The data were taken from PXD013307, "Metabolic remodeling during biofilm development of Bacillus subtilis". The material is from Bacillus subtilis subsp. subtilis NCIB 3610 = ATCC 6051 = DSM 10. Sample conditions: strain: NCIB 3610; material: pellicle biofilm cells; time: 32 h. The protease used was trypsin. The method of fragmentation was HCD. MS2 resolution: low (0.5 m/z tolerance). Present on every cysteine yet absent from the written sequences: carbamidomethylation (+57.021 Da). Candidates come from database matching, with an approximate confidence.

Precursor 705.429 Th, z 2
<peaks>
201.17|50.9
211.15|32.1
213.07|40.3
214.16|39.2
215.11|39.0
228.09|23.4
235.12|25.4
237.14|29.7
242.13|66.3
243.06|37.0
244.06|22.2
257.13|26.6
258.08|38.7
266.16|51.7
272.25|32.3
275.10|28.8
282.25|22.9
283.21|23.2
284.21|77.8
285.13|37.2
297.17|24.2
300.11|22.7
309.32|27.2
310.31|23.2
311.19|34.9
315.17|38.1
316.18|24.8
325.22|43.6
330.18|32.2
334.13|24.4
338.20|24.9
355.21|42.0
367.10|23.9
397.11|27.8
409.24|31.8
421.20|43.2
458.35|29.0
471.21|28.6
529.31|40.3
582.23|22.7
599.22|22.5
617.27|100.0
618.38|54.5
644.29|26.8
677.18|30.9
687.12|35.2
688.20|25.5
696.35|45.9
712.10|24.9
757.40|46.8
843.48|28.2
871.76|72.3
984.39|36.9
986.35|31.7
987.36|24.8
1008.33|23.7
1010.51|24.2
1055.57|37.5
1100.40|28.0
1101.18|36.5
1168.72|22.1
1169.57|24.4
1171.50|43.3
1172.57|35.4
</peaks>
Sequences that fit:
1. QLLALNIDGALLR - high, 99%
Modifications: none
Formula: C63H112N18O18
Monoisotopic mass: 1408.8402 Da
Matched intensity: 19%
Backbone bonds with an ion: 6 of 12
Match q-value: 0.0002
From protein: Stress response protein YhaX (yhaX, O07539)
Position in protein: 4-16
Organism: Bacillus subtilis
Measured neutral mass: 1408.843 Da
Assignments: 242.13 (b2), 338.20 (b3-NH3), 355.21 (b3), 409.24 (b4-NH3), 529.31 (y5), 644.29 (y6), 696.35 (precursor-H2O²⁺), 757.40 (y7), 984.39 (y9), 1055.57 (y10), 1168.72 (y11)